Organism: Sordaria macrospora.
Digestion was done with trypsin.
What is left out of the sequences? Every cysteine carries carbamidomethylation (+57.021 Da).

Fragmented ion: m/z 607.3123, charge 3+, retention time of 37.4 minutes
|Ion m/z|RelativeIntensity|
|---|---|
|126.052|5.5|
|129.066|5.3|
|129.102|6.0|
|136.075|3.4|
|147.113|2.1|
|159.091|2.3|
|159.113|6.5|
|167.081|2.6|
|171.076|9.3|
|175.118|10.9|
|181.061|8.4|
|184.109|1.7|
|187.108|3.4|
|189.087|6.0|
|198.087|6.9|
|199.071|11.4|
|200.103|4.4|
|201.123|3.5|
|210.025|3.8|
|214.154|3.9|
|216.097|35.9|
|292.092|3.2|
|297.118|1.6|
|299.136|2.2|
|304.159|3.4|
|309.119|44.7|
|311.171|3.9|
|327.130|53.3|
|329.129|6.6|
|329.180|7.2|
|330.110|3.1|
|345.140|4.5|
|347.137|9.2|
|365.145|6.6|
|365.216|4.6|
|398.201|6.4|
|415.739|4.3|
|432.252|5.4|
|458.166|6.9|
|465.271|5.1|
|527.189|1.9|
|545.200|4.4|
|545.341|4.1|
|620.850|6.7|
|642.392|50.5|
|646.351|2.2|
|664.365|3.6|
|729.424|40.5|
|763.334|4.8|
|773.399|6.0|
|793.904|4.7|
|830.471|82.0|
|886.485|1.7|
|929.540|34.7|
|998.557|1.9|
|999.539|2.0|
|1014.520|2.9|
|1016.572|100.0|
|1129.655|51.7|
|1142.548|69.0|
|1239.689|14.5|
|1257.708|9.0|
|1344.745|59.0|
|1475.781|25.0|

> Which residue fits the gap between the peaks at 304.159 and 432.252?
Taking the difference yields 128.093, in agreement with lysine (K), residue mass 128.095.

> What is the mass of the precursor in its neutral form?
1818.915 Da, the result of (m/z minus 1.00728) times 3.

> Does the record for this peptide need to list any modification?
None.

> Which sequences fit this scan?
ESQMSQLSVTSPIKER (0.99)

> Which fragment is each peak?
{"SV-28 internal": 159.113, "y1": 175.118, "SV internal": 187.108, "a2": 189.087, "SQ-18 internal": 198.087, "b2-18": 199.071, "LS internal": 201.123, "SQ internal": 216.097, "y2": 304.159, "SQL-18 internal": 311.171, "b3-18": 327.130, "SQM-18 internal": 329.129, "SQL internal": 329.180, "b3": 345.140, "SQM internal": 347.137, "y6(2+)": 365.216, "y7(2+)": 415.739, "y3": 432.252, "b4-18": 458.166, "y8(2+)": 465.271, "b5-18": 545.200, "y4": 545.341, "y11-17(2+)": 620.850, "y5": 642.392, "y12-17(2+)": 664.365, "y6": 729.424, "y14-17(2+)": 793.904, "y7": 830.471, "y8": 929.540, "y9-18": 998.557, "y9-17": 999.539, "y9": 1016.572, "y10": 1129.655, "y11": 1257.708, "y12": 1344.745, "y13": 1475.781}

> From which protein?
Dilute domain-containing protein (SMACR_02498, A0A8S8ZHZ0), residues 707 to 722.

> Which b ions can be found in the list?
b3.

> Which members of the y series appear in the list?
y1, y2, y3, y4, y5, y6, y7, y8, y9, y10, y11, y12 and y13.